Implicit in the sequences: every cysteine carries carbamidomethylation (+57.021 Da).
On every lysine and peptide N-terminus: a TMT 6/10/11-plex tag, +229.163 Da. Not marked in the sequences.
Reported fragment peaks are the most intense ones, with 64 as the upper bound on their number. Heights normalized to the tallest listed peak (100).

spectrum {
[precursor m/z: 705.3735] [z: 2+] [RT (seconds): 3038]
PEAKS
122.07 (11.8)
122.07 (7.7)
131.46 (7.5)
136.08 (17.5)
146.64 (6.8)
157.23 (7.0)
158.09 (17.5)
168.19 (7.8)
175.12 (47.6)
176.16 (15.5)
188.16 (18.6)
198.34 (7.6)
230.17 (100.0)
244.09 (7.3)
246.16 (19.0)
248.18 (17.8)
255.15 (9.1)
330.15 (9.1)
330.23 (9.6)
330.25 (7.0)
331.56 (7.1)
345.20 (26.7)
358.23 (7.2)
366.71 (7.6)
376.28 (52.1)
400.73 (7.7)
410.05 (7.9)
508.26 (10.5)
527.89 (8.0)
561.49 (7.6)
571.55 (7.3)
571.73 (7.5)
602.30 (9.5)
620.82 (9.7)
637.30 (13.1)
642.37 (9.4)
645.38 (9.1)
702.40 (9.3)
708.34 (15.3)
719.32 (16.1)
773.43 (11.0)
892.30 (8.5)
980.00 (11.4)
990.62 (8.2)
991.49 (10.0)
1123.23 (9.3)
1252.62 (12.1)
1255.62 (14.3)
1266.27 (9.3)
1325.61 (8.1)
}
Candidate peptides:
1) DYEAGPGDK - confident, 99%
Modified residues: only the fixed ones | Molecular formula: C56[13C]8H98N12[15N]2O21 | Calculated mass: 1408.7240 Da | Precursor mass error: +6.0 ppm | Protein match: Cortactin-binding protein 2 (Cttnbp2, B9EJA2) | Protein's organism: Mus musculus | Neutral mass: 1408.732 Da | Residues the ladder does not order: P6-D8
Peaks accounted for: 376.28 = y1 | 645.38 = y4 | 702.40 = y5 | 773.43 = y6 | 345.20 = b1 | 508.26 = b2 | 637.30 = b3 | 708.34 = b4 | 136.08 = imm. Y | 230.17 = tag ion

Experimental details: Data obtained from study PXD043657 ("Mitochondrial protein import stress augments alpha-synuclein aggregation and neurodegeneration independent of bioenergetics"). Sample: Mus musculus. The sample: material: spinal cord, Triton X-100 insoluble fraction; extract: 0.5% Triton X-100 insoluble fraction. Enzymatic digestion was performed using trypsin. Acquired on Orbitrap Fusion Lumos.